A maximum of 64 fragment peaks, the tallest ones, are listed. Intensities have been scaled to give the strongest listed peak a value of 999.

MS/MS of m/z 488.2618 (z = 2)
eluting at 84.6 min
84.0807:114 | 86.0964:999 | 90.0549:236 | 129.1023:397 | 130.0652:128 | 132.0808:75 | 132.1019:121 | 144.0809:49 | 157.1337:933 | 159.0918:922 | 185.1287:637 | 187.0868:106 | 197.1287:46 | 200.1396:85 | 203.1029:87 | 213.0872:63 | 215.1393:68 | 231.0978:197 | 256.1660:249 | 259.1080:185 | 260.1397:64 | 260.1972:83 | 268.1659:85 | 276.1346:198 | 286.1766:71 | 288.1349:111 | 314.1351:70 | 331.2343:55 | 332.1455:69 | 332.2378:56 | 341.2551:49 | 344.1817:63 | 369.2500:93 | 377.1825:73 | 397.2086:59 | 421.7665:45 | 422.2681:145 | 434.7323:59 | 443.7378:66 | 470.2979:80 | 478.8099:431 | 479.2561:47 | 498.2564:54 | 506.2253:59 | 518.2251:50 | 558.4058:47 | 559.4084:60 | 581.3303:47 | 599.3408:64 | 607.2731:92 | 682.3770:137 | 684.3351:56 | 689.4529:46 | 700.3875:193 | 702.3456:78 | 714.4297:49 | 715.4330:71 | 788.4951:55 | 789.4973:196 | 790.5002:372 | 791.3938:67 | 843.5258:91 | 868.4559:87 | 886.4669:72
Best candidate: ALALTETWA - 99%
Modified residues: none
Theoretical neutral mass: 974.5073 Da
Precursor mass error: +1.8 ppm
Bonds covered: 7 of 8
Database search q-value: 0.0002
From protein: HLA class I histocompatibility antigen, B alpha chain (HLA-B, P01889)
Protein positions: 16-24
Order not fixed by the main ion series: A1-L2
Peaks accounted for:
84.0807:114 <?> | 86.0964:999 <Imm-L/I> | 90.0549:236 <y1> | 129.1023:397 <?> | 130.0652:128 <?> | 132.0808:75 <?> | 132.1019:121 <?> | 144.0809:49 <?> | 157.1337:933 <a2> | 159.0918:922 <Imm-W> | 185.1287:637 <b2> | 187.0868:106 <?> | 197.1287:46 <internal-LT-H2O> | 200.1396:85 <?> | 203.1029:87 <internal-TE-CO> | 213.0872:63 <internal-TE-H2O> | 215.1393:68 <internal-LT> | 231.0978:197 <internal-TE> | 256.1660:249 <b3> | 259.1080:185 <?> | 260.1397:64 <internal-TW-CO> | 260.1972:83 <?> | 268.1659:85 <internal-ALT-H2O> | 276.1346:198 <y2> | 286.1766:71 <internal-ALT> | 288.1349:111 <internal-TW> | 314.1351:70 <internal-TET-H2O> | 331.2343:55 <?> | 332.1455:69 <internal-TET> | 332.2378:56 <?> | 341.2551:49 <a4> | 344.1817:63 <internal-LTE> | 369.2500:93 <b4> | 377.1825:73 <y3> | 397.2086:59 <?> | 421.7665:45 <?> | 422.2681:145 <?> | 434.7323:59 <?> | 443.7378:66 <?> | 470.2979:80 <b5> | 478.8099:431 <?> | 479.2561:47 <precursor-H2O²⁺> | 498.2564:54 <?> | 506.2253:59 <y4> | 518.2251:50 <internal-TETW> | 558.4058:47 <?> | 559.4084:60 <?> | 581.3303:47 <b6-H2O> | 599.3408:64 <b6> | 607.2731:92 <y5> | 682.3770:137 <b7-H2O> | 684.3351:56 <?> | 689.4529:46 <?> | 700.3875:193 <b7> | 702.3456:78 <y6-H2O> | 714.4297:49 <?> | 715.4330:71 <?> | 788.4951:55 <?> | 789.4973:196 <?> | 790.5002:372 <?> | 791.3938:67 <y7> | 843.5258:91 <?> | 868.4559:87 <b8-H2O> | 886.4669:72 <b8>

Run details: Biological source: Homo sapiens. Recorded for this sample: run type: fraction series; strain: SK-N-MC expressing HLA-A*02:01; material: cells; health: Ewing sarcoma; treatment: interferon gamma; dose: 100 IU/mL; time: 24 h; extract: HLA class I peptides (bb7.2 immunoprecipitation); fraction: 4. Take into account that no protease digestion was applied to these peptides. Acquisition details: instrument Orbitrap Fusion, fragmentation HCD.